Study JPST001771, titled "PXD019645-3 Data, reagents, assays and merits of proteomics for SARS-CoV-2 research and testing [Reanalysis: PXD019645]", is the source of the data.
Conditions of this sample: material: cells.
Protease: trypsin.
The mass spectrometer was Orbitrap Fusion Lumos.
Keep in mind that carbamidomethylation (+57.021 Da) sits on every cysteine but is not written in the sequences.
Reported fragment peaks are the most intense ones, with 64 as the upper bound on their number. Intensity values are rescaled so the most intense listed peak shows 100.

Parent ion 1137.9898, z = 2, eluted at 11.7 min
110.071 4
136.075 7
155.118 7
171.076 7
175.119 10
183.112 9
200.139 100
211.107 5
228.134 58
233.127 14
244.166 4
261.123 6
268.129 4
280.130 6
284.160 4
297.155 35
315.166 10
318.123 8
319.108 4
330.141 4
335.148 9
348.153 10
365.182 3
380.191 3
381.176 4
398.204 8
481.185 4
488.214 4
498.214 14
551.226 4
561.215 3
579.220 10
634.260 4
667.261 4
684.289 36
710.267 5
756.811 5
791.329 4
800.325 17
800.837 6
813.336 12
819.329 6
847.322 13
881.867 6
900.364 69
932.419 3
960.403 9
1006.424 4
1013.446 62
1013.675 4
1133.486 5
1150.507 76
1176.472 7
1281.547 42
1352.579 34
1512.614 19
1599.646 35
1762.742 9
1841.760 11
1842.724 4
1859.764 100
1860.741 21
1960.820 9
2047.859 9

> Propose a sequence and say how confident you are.
NISTPYSCAMHLSEWYCR
P(correct): 99%
Next best: nothing close

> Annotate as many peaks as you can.
110.07 [H immonium]; 136.08 [Y immonium]; 175.12 [y1]; 200.14 [a2]; 211.11 [b2-17]; 228.13 [b2]; 233.13 [int PY-28]; 261.12 [int PY]; 297.16 [b3-18]; 315.17 [b3]; 318.12 [y2-17]; 319.11 [int SCA]; 330.14 [int PYS-18]; 335.15 [y2]; 348.15 [int PYS]; 398.20 [b4-18]; 481.19 [y3-17]; 498.21 [y3]; 579.22 [int PYSCA]; 667.26 [y4-17]; 684.29 [y4]; 710.27 [int PYSCAM]; 756.81 [y11(2+)]; 791.33 [y12-18(2+)]; 800.33 [y12(2+)]; 813.34 [y5]; 881.87 [y13(2+)]; 900.36 [y6]; 1013.45 [y7]; 1133.49 [y8-17]; 1150.51 [y8]; 1281.55 [y9]; 1352.58 [y10]; 1512.61 [y11]; 1599.65 [y12]; 1841.76 [y14-18]; 1842.72 [y14-17]; 1859.76 [y14]; 1960.82 [y15]; 2047.86 [y16]